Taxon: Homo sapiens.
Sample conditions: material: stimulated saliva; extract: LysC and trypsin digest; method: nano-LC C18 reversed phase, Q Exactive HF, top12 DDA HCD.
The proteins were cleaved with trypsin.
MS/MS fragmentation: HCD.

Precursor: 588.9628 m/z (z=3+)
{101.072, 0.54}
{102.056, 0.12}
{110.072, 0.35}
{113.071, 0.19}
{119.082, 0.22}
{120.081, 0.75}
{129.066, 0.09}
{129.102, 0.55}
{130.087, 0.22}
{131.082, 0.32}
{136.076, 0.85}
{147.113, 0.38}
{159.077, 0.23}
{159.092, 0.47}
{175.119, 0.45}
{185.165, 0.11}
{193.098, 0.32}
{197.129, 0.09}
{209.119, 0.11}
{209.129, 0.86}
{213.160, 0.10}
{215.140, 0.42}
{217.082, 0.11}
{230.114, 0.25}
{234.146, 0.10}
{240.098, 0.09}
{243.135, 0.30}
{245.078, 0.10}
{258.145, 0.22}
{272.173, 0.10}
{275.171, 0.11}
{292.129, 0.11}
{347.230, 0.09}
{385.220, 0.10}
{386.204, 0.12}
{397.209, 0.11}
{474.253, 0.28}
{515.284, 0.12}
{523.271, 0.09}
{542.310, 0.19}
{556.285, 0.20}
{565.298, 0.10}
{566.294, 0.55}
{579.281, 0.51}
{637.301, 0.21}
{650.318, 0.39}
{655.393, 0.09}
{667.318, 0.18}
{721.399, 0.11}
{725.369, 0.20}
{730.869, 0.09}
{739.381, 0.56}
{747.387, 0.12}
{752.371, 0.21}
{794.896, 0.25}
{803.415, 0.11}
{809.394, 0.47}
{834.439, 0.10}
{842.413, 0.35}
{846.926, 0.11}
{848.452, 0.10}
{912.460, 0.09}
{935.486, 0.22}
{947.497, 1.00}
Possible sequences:
1. ASQGIRNDLGWYQQK picked at isotope +1 (prob. 85%)
Monoisotopic mass: 1762.8751 Da; Explained intensity: 41%; Residues the ladder does not order: G4-D8, Y12-Q13
Ions assigned:
ion	m/z
imm. Q	101.072
y1-H2O	129.102
y1-NH3	130.087
a2	131.082
imm. Y	136.076
y1	147.113
b2	159.077
imm. W	159.092
y2-NH3	258.145
y2	275.171
y3-H2O	385.220
y3-NH3	386.204
y4	566.294
y12-NH3^2	730.869
y12^2	739.381
y5	752.371
y13-NH3^2	794.896
y13^2	803.415
y6	809.394
b8	842.413
y14^2	846.926